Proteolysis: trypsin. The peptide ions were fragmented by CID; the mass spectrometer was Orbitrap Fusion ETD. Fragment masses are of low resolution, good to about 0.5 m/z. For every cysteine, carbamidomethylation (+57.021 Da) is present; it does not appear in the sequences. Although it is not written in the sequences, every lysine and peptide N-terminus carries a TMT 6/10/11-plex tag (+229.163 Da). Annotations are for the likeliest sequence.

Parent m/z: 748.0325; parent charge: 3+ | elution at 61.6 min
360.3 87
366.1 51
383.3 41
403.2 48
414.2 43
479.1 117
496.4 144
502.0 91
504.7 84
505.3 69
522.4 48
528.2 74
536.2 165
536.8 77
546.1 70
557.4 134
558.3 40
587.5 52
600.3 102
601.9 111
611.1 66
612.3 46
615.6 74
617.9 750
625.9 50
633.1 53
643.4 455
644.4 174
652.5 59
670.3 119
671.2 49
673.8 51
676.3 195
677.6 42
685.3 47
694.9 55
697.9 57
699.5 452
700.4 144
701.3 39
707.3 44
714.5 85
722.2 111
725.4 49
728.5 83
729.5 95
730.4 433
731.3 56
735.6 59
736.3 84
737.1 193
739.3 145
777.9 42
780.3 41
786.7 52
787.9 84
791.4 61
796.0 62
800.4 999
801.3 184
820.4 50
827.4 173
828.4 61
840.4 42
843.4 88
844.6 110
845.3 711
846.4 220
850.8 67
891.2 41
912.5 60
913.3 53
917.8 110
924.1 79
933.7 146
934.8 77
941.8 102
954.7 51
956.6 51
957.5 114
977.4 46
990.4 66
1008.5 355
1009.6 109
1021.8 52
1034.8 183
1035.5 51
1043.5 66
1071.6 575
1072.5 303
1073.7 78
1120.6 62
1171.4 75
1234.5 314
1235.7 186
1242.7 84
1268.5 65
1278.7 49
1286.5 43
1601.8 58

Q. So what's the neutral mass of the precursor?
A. 2241.076 Da, which is the difference m/z − 1.00728 multiplied by 3.

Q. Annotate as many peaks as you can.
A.
360.3,y3
643.4,y6
730.4,y7
845.3,y8
1008.5,y9
504.7,y9^2+
1286.5,y11
600.3,b3
714.5,b4
843.4,b5
956.6,b6
1071.6,b7
1234.5,b8
617.9,b8^2+
699.5,b9^2+
800.4,b11^2+
941.8,b14^2+
1034.8,b16^2+
528.2,y5-H2O
827.4,y8-H2O
644.4,y6 isotope
731.3,y7 isotope
828.4,y8-H2O isotope
846.4,y8 isotope
1009.6,y9 isotope
1072.5,b7 isotope

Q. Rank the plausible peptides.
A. QELNELDYYDSPSVNAR, high

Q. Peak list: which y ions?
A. y3, y6, y7, y8, y9 and y11.

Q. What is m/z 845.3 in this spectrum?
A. The peak at m/z 845.3 belongs to y8, i.e. the last 8 residues (DSPSVNAR), charge 1+.

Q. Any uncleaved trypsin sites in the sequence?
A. Missed sites: 0.